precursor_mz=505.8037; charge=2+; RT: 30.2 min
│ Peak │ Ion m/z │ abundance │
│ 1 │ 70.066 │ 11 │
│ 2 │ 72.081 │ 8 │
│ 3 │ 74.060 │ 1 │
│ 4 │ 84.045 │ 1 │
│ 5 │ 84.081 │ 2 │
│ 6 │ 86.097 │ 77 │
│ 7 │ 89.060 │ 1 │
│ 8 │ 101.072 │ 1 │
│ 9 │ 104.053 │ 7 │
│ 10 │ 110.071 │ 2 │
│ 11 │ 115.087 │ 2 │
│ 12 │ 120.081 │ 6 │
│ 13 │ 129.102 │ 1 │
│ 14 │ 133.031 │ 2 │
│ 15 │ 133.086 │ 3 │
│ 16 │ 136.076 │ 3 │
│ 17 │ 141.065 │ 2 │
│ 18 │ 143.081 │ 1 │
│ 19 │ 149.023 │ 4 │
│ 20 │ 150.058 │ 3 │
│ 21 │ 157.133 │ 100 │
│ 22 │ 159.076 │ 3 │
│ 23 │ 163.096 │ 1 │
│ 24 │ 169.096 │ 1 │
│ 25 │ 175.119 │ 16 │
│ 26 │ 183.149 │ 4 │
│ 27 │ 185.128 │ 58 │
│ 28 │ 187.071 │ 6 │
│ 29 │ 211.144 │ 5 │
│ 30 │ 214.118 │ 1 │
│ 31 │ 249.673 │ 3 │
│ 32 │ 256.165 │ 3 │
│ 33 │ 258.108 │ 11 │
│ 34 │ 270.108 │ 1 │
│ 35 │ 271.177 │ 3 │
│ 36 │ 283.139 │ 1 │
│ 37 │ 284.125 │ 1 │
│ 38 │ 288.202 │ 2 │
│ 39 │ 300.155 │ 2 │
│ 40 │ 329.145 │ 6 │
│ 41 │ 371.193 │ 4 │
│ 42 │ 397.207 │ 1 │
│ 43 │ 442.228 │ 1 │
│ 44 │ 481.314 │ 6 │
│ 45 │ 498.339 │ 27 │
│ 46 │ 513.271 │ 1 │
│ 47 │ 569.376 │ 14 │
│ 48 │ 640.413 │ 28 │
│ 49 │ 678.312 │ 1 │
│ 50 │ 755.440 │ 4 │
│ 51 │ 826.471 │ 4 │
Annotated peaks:
* 70.07 = imm(P)
* 86.10 = imm(L/I)
* 159.08 = a2
* 175.12 = y1
* 187.07 = b2
* 256.17 = internal-ALA
* 271.18 = y2-NH3
* 288.20 = y2
* 300.16 = b3
* 371.19 = b4
* 442.23 = b5
* 569.38 = y5
* 640.41 = y6
Leading candidate: DALAALPALR [0.99]
Calculated monoisotopic mass: 1009.5920 Da; Precursor mass error: +0.8 ppm; Share of listed intensity explained: 37%; Observed mass: 1009.593 Da; Order not shown by the fragments: D1-A2, L6-A8

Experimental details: The sample was digested using trypsin. MS instrument: Q Exactive.